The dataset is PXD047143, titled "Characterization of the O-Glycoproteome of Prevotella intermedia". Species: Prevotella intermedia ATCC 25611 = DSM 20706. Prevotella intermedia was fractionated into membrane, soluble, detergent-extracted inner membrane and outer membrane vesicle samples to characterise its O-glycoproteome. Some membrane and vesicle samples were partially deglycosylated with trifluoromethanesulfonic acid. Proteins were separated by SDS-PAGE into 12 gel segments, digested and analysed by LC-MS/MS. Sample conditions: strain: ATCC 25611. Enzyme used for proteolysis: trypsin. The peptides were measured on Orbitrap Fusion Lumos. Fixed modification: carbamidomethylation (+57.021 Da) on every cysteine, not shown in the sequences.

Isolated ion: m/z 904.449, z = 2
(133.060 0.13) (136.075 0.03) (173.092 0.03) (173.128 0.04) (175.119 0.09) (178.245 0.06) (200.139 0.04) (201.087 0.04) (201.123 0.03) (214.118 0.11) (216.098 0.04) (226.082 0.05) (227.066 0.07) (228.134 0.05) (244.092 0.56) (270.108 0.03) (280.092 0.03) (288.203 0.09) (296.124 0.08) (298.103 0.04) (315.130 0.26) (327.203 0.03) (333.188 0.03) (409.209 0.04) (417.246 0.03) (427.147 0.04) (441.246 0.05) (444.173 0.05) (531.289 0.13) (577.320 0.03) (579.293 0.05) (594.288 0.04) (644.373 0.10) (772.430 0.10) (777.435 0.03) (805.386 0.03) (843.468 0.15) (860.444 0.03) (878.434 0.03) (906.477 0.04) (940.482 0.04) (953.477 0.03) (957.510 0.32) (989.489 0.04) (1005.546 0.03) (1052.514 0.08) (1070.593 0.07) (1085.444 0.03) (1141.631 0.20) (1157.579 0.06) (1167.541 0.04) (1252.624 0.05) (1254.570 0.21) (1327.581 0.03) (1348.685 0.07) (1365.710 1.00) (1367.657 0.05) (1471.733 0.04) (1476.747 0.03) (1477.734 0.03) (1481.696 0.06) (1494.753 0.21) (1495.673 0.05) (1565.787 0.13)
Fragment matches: y1 +R (175.119), y3 +SA (333.188), y10 (1052.514), y11 +D (1167.541), y12 +S (1254.570), y13 +I (1367.657), y14 +N (1481.696), b2 +VN (214.118), b3 +I (327.203), b4 +N (441.246)
Suggested sequence: VNINISDSNNSGFLSAR
Probability correct: 0.90
Mods: none
Formula: C75H122N24O28
Theoretical neutral mass: 1806.8860 Da
Backbone bonds with an ion: 8 of 16
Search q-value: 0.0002
Neutral mass: 1806.883 Da
Order not shown by the fragments: V1-N2, S8-L14, S15-A16